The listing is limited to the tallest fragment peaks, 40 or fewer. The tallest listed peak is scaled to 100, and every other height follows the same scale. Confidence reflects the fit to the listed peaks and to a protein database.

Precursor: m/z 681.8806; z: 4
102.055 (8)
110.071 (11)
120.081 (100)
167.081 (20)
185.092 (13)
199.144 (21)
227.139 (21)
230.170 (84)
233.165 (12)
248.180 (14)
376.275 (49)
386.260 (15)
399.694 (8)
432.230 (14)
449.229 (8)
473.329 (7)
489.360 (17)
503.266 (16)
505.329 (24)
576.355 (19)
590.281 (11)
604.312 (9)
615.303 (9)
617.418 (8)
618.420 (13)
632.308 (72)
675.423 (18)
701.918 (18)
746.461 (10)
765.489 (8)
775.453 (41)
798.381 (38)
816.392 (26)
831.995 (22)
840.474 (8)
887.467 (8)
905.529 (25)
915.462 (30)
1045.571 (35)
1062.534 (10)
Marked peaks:
y_1 +K(tmt): 376.28
y_2 +L: 489.36
y_3 +Q: 617.42
y_4 +E: 746.46
y_7 +PSD: 1045.57
y_8 2+ +K(tmt): 701.92
y_9 2+ +F: 775.45
y_10 2+ +L: 832.00
y_11 2+ +F: 905.53
b_2 +(tmt)-SD: 432.23
b_3 +A: 503.27
b_4 +E: 632.31
b_6 +PS: 816.39
b_7 +V: 915.46
b_8 +F: 1062.53
b_11 2+ +LFK(tmt): 840.47
b_6-H2O: 798.38
a_4: 604.31
a_7: 887.47
int(PS-H2O): 167.08
int(PS): 185.09
int(LFK(tmt)): 618.42
int(FLFK(tmt)): 765.49
immonium E: 102.06
immonium F: 120.08
cleaved tag: 230.17
Proposed peptide: (tmt)-SDAEPSVFLFK(tmt)PSDEQLK(tmt)
Estimated confidence: 0.99
Modified residues: a TMT 6/10/11-plex tag on the N-terminus, a TMT 6/10/11-plex tag on K11 and a TMT 6/10/11-plex tag on K18; Calculated monoisotopic mass: 2723.4990 Da; Precursor mass error: -2.1 ppm; Cleavages seen: 13 of 17; Source protein: IGK protein (IGK, Q05B55); Protein positions: 134-151; Protein's organism: Bos taurus; Neutral mass: 2723.493 Da; Stretches of unproven order: S1-D2, P5-S6, P12-D14

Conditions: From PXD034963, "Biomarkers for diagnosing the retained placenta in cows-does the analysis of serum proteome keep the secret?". Sample source (organism): Bos taurus. The sample: material: serum; time: 12-24 h after calving; mixed groups: retained placenta and physiologic puerperium samples plus pooled internal standard. Protein cleavage by trypsin. The instrument was Q Exactive.